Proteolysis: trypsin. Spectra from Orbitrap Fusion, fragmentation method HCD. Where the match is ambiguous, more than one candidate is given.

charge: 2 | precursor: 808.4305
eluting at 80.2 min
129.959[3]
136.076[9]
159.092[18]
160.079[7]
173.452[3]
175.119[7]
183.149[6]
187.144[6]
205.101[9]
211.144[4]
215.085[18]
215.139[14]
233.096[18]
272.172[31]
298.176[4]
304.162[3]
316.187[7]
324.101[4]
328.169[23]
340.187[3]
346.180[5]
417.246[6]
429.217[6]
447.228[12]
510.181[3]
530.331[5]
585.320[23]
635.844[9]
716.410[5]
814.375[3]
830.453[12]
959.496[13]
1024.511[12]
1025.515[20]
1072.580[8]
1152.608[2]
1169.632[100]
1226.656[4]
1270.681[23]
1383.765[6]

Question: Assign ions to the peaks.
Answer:
y9 1169.63
y9^2+ 585.32
b3-18 328.17
y10 1270.68
b2 233.10
imm W 159.09
b2-18 215.09
internal-TI 215.14
y7 959.50
b4 447.23
y6 830.45
a2 205.10
y10^2+ 635.84
y8 1072.58
internal-TIT 316.19
y1 175.12
y11 1383.77
b4-18 429.22
internal-TI-28 187.14
internal-PL-28 183.15
y3 417.25
b3 346.18
y4 530.33
y5 716.41
internal-PL 211.14
internal-TIT-18 298.18
y2 304.16
internal-PLE 340.19
y9-17 1152.61

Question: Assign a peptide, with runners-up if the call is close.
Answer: MTITPLENWILER (confidence 99%)

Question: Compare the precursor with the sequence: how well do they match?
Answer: Theoretical m/z = 808.4293, thus error = +1.5 ppm.

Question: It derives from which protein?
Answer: Phenylacetate-coenzyme A ligase (paaK, A0AA86E063, Sulfurospirillum multivorans), residues 1 to 13.

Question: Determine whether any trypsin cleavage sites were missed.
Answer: The peptide contains none.